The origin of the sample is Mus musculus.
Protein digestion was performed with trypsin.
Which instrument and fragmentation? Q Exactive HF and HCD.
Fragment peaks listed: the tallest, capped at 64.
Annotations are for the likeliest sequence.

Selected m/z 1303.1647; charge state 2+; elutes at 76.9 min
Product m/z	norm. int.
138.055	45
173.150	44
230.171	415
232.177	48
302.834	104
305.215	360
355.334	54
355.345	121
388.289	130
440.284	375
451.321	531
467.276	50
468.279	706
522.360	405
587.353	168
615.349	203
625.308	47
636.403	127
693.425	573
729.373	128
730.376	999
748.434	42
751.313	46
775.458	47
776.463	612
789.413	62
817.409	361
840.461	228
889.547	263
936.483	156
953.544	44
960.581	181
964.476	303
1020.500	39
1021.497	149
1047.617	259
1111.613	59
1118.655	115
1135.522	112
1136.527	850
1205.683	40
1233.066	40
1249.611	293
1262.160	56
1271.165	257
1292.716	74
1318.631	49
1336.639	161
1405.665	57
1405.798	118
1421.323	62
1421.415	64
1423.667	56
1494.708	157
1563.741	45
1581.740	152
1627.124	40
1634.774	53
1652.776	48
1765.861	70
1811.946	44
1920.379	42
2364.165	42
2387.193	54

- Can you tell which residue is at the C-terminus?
  It is lysine (K).

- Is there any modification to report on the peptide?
  Yes, the following: a TMTpro tag on the N-terminus, oxidation on M15 and a TMTpro tag on K19.

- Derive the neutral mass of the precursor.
  (m/z − 1.00728) × 2 = 2604.315 Da.

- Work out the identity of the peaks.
  451.321  y1
522.360  y2
636.403  y3
693.425  y4
840.461  y5
953.544  y6
1111.613  y8
468.279  b1
615.349  b2
730.376  b3
817.409  b4
964.476  b5
1021.497  b6
1136.527  b7
1249.611  b8
1336.639  b9
1423.667  b10
1494.708  b11
1581.740  b12
1652.776  b13
1765.861  b14
776.463  y5-CH4SO
889.547  y6-CH4SO
960.581  y7-CH4SO
1047.617  y8-CH4SO
1118.655  y9-CH4SO
1205.683  y10-CH4SO
1292.716  y11-CH4SO
1405.798  y12-CH4SO
1811.946  y16-CH4SO
1318.631  b9-H2O
1405.665  b10-H2O
1563.741  b12-H2O
1634.774  b13-H2O
440.284  a1
587.353  a2
789.413  a4
936.483  a5
1271.165  parent-CH4SO++
305.215  tag ion

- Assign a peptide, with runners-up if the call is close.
  (tmtpro)-YFDSFGDLSSASAIM(ox)GNAK(tmtpro) 99%

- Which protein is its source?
  Hemoglobin subunit beta-1 (Hbb-b1, P02088), residues 42 to 60; the same sequence is also encoded elsewhere (other genes: 3).

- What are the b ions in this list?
  b1, b2, b3, b4, b5, b6, b7, b8, b9, b10, b11, b12, b13 and b14.

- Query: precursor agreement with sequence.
  Against the calculated m/z of 1303.1586, the error is +4.7 ppm.